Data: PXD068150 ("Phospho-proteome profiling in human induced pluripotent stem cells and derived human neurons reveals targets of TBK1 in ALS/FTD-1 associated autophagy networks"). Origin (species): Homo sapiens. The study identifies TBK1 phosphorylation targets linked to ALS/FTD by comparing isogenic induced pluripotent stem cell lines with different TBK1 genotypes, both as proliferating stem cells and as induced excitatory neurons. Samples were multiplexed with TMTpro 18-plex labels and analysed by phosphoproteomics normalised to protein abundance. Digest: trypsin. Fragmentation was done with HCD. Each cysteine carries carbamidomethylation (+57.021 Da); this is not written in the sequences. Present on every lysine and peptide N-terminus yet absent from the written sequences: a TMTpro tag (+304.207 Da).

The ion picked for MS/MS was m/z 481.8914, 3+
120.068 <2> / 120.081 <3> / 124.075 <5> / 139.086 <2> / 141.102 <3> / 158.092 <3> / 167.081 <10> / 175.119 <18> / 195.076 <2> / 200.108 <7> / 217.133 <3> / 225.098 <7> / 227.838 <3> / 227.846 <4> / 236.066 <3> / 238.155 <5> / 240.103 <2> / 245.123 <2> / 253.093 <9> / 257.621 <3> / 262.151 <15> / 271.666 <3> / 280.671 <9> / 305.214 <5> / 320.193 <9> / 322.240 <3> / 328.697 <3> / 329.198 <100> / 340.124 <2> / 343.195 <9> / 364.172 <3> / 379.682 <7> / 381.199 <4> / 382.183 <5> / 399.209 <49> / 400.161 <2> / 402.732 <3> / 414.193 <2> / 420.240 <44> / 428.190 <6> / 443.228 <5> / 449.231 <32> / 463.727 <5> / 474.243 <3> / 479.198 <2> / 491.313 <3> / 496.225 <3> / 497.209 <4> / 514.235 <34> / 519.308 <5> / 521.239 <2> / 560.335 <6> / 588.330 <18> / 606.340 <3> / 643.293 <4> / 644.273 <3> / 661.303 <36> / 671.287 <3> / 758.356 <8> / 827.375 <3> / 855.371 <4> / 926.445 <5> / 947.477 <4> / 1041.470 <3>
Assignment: DVS(ph)PFDHSR
Confidence: very strong
Modified residues: phosphorylation on S3 | Elemental formula: C53[13C]7H92N15[15N]2O22P | Share of listed intensity explained: 62% | Bond coverage: 8 of 8 | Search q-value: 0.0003 | Order not shown by the fragments: none
Annotated peaks: 399.209 -> y3, 420.240 -> b1, 661.303 -> y5, 514.235 -> y4, 449.231 -> p-H3PO4^3, 588.330 -> b3-H3PO4, 175.119 -> y1, 262.151 -> y2, 253.093 -> int(DH), 758.356 -> y6, 200.108 -> y3^2, 225.098 -> int(HS), 379.682 -> y6^2, 463.727 -> y8-H3PO4^2, 926.445 -> y8-H3PO4, 382.183 -> y3-NH3, 519.308 -> b2, 305.214 -> tag ion, 947.477 -> b6-H3PO4, 381.199 -> y3-H2O, 497.209 -> y4-NH3, 643.293 -> y5-H2O, 827.375 -> y7-H3PO4, 257.621 -> y4^2, 158.092 -> y1-NH3, 120.081 -> F immonium, 496.225 -> y4-H2O, 491.313 -> a2, 644.273 -> y5-NH3, 245.123 -> y2-NH3, 414.193 -> y7-H3PO4^2, 400.161 -> int(FDH), 340.124 -> int(DHS)